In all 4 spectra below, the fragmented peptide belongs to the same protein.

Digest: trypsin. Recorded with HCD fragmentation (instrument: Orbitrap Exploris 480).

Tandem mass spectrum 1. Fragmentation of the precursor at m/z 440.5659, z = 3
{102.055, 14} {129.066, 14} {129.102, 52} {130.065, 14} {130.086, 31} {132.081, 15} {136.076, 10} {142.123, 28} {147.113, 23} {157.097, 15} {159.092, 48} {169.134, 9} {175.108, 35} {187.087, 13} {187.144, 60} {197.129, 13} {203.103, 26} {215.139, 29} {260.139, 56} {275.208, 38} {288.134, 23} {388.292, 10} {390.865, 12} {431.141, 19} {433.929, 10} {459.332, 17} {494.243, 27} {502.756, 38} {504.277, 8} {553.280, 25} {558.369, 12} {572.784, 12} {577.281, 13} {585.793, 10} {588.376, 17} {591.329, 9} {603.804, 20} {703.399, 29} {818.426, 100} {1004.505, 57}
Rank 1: ITTWDDEAIKK (prob. 0.99)
Marked peaks: y7 at 818.426, a2 at 187.144, y8 at 1004.505, internal TW-CO at 260.139, y1-H2O at 129.102, immonium W at 159.092, y2 at 275.208, y8++ at 502.756, internal TT-CO at 175.108, y1-NH3 at 130.086, y6 at 703.399, b2 at 215.139, y8-NH3++ at 494.243, internal TT at 203.103, y9++ at 553.280, internal TW at 288.134, y1 at 147.113, y10++ at 603.804, internal DDEA at 431.141, y5 at 588.376, y4 at 459.332, immonium E at 102.055, b2-H2O at 197.129, y3 at 388.292

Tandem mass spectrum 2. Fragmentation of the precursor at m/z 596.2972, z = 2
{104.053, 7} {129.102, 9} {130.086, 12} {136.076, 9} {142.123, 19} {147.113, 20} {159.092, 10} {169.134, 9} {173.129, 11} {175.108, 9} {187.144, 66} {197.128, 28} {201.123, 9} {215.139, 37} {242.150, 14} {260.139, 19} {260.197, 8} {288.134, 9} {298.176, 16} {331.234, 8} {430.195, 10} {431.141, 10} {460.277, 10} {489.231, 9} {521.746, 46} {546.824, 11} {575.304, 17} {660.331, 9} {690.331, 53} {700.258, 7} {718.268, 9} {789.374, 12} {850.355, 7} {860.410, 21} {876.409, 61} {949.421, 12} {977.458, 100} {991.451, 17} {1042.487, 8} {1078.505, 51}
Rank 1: ITTWDDEAIK (prob. 0.99)
Marked peaks: y8 at 977.458, a2 at 187.144, y7 at 876.409, y6 at 690.331, y9 at 1078.505, b2 at 215.139, b2-H2O at 197.128, y1 at 147.113, internal TW-CO at 260.139, y5 at 575.304, b3-H2O at 298.176, y1-NH3 at 130.086, immonium W at 159.092, y4 at 460.277, internal DDEA at 431.141, y7-NH3++ at 430.195, internal TW at 288.134, y1-H2O at 129.102, y8++ at 489.231, y3 at 331.234, y2 at 260.197

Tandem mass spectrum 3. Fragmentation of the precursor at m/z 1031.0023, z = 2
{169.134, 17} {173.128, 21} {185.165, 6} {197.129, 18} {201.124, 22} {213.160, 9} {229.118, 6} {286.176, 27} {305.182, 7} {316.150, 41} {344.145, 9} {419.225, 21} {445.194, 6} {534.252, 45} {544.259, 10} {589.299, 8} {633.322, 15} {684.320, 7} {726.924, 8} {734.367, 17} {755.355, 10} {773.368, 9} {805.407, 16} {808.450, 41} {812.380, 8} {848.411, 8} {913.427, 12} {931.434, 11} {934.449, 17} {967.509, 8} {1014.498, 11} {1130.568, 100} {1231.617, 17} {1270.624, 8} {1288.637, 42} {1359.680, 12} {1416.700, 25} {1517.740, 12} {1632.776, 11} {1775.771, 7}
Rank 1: TVDLDTGAGTPVEATVDNASK (prob. 0.99)
Marked peaks: y11 at 1130.568, y5 at 534.252, y13 at 1288.637, b3 at 316.150, y15 at 1416.700, b2 at 201.124, a2 at 173.128, y4 at 419.225, internal PV at 197.129, y9 at 934.449, internal PV-CO at 169.134, y7 at 734.367, y12 at 1231.617, y8 at 805.407, y6 at 633.322, y16 at 1517.740, b10-H2O at 913.427, y14 at 1359.680, b10 at 931.434, y17 at 1632.776, b5 at 544.259, b8-H2O at 755.355, internal DLD at 344.145, b8 at 773.368, y13-H2O at 1270.624, b9-H2O at 812.380, b7-H2O at 684.320, y3 at 305.182, internal DLDT at 445.194, internal DL at 229.118

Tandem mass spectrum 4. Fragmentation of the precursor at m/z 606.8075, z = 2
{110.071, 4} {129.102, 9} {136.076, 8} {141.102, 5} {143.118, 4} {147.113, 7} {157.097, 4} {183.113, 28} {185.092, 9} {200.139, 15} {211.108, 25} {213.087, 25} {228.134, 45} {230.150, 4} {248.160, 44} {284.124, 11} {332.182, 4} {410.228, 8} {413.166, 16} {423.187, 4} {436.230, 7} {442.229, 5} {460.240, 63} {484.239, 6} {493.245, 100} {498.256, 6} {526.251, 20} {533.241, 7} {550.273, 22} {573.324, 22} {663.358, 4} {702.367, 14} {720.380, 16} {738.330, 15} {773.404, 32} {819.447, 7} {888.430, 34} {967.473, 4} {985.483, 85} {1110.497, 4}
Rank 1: LNPDAELPDTK (prob. 0.99)
Marked peaks: y9++ at 493.245, y9 at 985.483, y4 at 460.240, b2 at 228.134, y2 at 248.160, y8 at 888.430, y7 at 773.404, b2-NH3 at 211.108, internal PD at 213.087, y5 at 573.324, internal PDAEL at 526.251, internal PDAE at 413.166, a2 at 200.139, y6 at 702.367, internal PDA at 284.124, y1-H2O at 129.102, internal PD-CO at 185.092, y1 at 147.113, y9-H2O++ at 484.239, y4-H2O at 442.229, y2-H2O at 230.150, y9-H2O at 967.473, b4-NH3 at 423.187

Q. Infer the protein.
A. Phosphate-binding protein (pstS, A0ABY3H6U9, Streptomyces albidoflavus).

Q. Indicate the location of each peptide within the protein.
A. ITTWDDEAIK (168-177), ITTWDDEAIKK (168-178), LNPDAELPDTK (179-189), TVDLDTGAGTPVEATVDNASK (264-284).

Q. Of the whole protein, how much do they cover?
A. Covered residues: 43/375 (11%).